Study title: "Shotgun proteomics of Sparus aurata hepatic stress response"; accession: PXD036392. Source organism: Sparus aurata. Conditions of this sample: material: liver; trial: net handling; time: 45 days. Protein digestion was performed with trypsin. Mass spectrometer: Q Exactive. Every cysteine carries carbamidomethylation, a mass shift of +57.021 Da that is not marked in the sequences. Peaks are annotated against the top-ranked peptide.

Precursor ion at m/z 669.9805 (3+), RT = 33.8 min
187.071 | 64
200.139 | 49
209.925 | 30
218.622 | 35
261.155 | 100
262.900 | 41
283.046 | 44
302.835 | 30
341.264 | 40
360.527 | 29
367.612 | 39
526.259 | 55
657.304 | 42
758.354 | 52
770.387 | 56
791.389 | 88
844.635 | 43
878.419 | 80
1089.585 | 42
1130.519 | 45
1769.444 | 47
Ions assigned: 261.155 [y2]; 791.389 [y7]; 878.419 [y8]; 526.259 [b5]; 657.304 [b6]; 770.387 [b7]; 1130.519 [b11]; 187.071 [internal-GE]
Match: VSTTHMISSGESSTNLDNK 90%
Modified residues: none; Calculated monoisotopic mass: 2006.9215 Da; Error: -0.9 ppm; Matched intensity: 50%; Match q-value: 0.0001; Source protein: Apolipoprotein B (APOB, A0A671VIR8)